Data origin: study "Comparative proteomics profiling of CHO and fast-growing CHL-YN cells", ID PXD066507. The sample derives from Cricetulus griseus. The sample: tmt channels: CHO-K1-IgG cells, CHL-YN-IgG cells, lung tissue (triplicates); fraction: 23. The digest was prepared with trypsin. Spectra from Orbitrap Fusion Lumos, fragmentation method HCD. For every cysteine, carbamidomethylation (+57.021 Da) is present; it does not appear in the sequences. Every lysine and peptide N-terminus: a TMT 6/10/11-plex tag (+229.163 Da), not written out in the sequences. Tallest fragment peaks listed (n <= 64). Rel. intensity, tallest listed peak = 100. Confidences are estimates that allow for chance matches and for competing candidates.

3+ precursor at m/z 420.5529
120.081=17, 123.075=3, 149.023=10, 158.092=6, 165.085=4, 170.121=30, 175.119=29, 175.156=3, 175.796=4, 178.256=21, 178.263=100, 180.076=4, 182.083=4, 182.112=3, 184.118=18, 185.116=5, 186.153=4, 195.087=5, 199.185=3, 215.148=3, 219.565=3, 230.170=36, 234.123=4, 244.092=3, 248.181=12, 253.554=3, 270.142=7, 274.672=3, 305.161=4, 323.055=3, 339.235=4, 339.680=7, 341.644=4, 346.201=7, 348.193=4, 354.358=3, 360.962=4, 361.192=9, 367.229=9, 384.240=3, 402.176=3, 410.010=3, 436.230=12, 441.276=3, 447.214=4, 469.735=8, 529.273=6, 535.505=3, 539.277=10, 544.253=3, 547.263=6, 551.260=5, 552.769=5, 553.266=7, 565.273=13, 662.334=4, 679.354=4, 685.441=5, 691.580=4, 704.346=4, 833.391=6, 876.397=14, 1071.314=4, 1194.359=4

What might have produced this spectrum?
HGDRENFR (99%)

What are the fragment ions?
120.081 (Imm-F), 158.092 (y1-17), 175.119 (y1), 184.118 (b1^2+), 230.170 (intact tag), 270.142 (b3^2+), 305.161 (y2-17), 339.235 (a1), 339.680 (b4-17^2+), 348.193 (b4^2+), 361.192 (y5^2+), 367.229 (b1), 436.230 (y3), 447.214 (y7^2+), 469.735 (b6^2+), 539.277 (b3), 547.263 (y4-18), 565.273 (y4), 704.346 (y5-17), 876.397 (y7-17)

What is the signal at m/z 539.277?
m/z 539.277, ion b3, the first 3 residues (HGD), charge 1+.

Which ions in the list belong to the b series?
b1, b3, b4 and b6.

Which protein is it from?
DDB1- and CUL4-associated factor 1 (I79_006606, G3H8A6), residues 270 to 277 (shared; other genes: 4).

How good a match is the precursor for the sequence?
theoretical_mz=420.5529; error=-0.1 ppm.